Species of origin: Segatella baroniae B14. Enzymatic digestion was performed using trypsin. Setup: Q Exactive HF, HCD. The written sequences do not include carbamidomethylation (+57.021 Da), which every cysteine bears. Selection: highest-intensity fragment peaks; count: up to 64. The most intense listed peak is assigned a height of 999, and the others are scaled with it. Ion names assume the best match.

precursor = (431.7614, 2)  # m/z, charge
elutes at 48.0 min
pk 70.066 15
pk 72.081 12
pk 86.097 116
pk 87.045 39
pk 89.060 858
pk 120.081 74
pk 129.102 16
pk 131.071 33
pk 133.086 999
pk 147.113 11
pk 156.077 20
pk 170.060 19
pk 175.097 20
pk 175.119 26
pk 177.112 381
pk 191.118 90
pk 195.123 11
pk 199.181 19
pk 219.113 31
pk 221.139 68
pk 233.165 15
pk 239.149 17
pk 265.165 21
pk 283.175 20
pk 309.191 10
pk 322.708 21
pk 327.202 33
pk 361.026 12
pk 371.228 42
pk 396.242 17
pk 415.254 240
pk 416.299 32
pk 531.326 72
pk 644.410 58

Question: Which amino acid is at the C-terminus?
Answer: R (arginine).

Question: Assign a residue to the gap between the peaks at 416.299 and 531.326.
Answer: A residue mass of 115.027, that of aspartate (D), matches the observed gap of 115.027.

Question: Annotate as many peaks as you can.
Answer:
* 175.119 = y1+ +R
* 416.299 = y3+ +LK
* 531.326 = y4+ +D
* 644.410 = y5+ +I
* 322.708 = y5++
* 396.242 = y6++ +F
* 219.113 = b2+ +AF
* 191.118 = a2+
* 86.097 = imm L/I
* 120.081 = imm F

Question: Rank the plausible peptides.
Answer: {"AFIDLKR": "99%"}